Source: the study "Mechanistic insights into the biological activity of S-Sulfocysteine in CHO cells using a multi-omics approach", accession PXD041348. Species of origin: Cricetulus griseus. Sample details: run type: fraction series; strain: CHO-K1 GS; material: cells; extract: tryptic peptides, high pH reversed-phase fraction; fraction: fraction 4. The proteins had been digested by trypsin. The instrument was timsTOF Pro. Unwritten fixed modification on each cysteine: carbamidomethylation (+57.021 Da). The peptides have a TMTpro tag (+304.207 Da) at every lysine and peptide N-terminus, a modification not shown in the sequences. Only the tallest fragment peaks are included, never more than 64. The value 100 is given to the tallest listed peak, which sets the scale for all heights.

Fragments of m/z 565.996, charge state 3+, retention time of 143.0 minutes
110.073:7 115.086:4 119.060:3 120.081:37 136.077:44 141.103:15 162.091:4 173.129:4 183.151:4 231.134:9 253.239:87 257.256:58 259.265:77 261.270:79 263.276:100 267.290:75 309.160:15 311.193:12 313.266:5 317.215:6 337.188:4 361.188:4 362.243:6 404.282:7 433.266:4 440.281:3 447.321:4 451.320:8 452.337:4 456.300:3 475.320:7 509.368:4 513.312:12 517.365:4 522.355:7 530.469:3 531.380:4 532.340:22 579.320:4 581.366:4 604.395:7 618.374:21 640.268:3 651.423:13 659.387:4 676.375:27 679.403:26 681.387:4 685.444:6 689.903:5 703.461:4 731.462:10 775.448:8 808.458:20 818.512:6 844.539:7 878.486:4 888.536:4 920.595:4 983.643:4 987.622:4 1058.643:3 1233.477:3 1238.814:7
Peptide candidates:
#1 GLGFELVYGPAIR 99%
Mods: only the fixed ones | Chemical formula: C74[13C]7H127N17[15N]2O20 | Calculated mass: 1694.9680 Da | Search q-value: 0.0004 | Measured neutral mass: 1694.966 Da
Marked peaks:
110.073 7 unknown
115.086 4 unknown
119.060 3 unknown
120.081 37 immonium F
136.077 44 immonium Y
141.103 15 unknown
162.091 4 unknown
173.129 4 unknown
183.151 4 unknown
231.134 9 unknown
253.239 87 unknown
257.256 58 unknown
259.265 77 unknown
261.270 79 unknown
263.276 100 unknown
267.290 75 unknown
309.160 15 unknown
311.193 12 unknown
313.266 5 unknown
317.215 6 unknown
337.188 4 unknown
361.188 4 unknown
362.243 6 b1
404.282 7 unknown
433.266 4 unknown
440.281 3 unknown
447.321 4 a2
451.320 8 unknown
452.337 4 unknown
456.300 3 y4
475.320 7 b2
509.368 4 unknown
513.312 12 y5
517.365 4 unknown
522.355 7 unknown
530.469 3 unknown
531.380 4 unknown
532.340 22 b3
579.320 4 unknown
581.366 4 unknown
604.395 7 unknown
618.374 21 unknown
640.268 3 unknown
651.423 13 unknown
659.387 4 unknown
676.375 27 y6
679.403 26 b4
681.387 4 unknown
685.444 6 unknown
689.903 5 unknown
703.461 4 unknown
731.462 10 unknown
775.448 8 y7
808.458 20 b5
818.512 6 unknown
844.539 7 unknown
878.486 4 unknown
888.536 4 y8
920.595 4 unknown
983.643 4 unknown
987.622 4 unknown
1058.643 3 unknown
1233.477 3 unknown
1238.814 7 unknown